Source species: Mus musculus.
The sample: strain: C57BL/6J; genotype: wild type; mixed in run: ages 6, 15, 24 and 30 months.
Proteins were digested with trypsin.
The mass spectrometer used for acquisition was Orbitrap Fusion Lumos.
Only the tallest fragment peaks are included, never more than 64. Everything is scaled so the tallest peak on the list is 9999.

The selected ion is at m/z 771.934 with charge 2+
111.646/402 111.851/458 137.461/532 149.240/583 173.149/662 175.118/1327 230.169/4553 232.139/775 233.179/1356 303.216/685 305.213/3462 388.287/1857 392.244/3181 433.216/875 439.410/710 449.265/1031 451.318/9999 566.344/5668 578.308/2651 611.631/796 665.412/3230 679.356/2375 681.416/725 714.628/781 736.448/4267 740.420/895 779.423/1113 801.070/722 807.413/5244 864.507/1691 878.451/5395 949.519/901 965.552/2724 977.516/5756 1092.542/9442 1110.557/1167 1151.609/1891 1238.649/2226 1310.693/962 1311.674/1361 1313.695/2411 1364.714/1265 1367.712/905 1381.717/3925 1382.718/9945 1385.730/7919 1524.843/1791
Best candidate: [TMTpro]-SGETQAVDK[TMTpro] (almost certain)
Formula: C53[13C]14H113N13[15N]4O23 | Calculated monoisotopic mass: 1541.8546 Da | Bonds covered: 8 of 8 | Precursor neutral mass: 1541.853 Da | Order not fixed by the main ion series: none
Annotation: 305.213 tag ion, 392.244 b1, 449.265 b2, 451.318 y1, 566.344 y2, 578.308 b3, 665.412 y3, 679.356 b4, 736.448 y4, 779.423 a5, 807.413 b5, 864.507 y5, 878.451 b6, 949.519 a7, 965.552 y6, 977.516 b7, 1092.542 b8, 1151.609 y8